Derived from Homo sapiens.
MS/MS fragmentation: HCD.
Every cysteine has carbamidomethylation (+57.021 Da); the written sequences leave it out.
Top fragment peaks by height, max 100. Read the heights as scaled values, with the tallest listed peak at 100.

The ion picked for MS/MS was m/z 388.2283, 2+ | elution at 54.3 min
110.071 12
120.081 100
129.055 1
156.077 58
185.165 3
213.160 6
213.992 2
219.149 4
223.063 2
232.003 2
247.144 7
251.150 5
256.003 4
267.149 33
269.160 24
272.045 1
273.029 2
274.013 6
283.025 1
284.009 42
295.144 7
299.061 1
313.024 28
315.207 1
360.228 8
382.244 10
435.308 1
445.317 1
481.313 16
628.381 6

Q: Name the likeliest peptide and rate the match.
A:
1) FFVLLH 99%

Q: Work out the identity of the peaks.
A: 110.071 -> H immonium, 120.081 -> F immonium, 156.077 -> y1, 185.165 -> internal VL-CO, 213.160 -> internal VL, 219.149 -> internal FV-CO, 247.144 -> internal FV, 251.150 -> y2-H2O, 267.149 -> a2, 269.160 -> y2, 295.144 -> b2, 360.228 -> internal FVL, 382.244 -> y3, 481.313 -> y4, 628.381 -> y5

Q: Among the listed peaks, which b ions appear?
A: b2.

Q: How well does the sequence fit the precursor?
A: We calculate m/z 388.2287, so the error is -1.0 ppm.

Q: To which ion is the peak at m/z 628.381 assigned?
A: m/z 628.381, ion y5, the last 5 residues (FVLLH), charge 1+.